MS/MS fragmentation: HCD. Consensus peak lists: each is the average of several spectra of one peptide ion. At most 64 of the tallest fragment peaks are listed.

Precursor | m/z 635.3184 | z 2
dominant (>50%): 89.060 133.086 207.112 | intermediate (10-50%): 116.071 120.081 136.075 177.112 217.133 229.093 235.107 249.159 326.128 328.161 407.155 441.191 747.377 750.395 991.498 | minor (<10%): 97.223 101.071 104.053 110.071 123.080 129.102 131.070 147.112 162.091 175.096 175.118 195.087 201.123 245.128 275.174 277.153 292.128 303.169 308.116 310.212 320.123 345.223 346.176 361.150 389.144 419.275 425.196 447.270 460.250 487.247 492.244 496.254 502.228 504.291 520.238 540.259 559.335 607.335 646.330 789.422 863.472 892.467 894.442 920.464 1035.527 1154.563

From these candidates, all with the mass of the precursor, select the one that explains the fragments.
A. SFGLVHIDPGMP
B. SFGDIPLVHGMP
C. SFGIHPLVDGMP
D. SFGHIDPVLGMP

Choice B (SFGDIPLVHGMP).

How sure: confident, 99%
Ions assigned: 207.112 is a2 | 235.107 is b2 | 116.071 is y1 | 750.395 is y7 | 407.155 is b4 | 120.081 is imm(F) | 441.191 is y4 | 326.128 is internal HGM | 504.291 is internal PLVHG | 1035.527 is y10 | 110.071 is imm(H) | 292.128 is b3 | 320.123 is internal FGD | 447.270 is internal PLVH | 492.244 is a5 | 863.472 is y8 | 104.053 is imm(M) | 389.144 is b4-18 | 425.196 is internal VHGM | 520.238 is b5 | 540.259 is y5 | 310.212 is internal PLV | 1154.563 is b11 | 502.228 is b5-18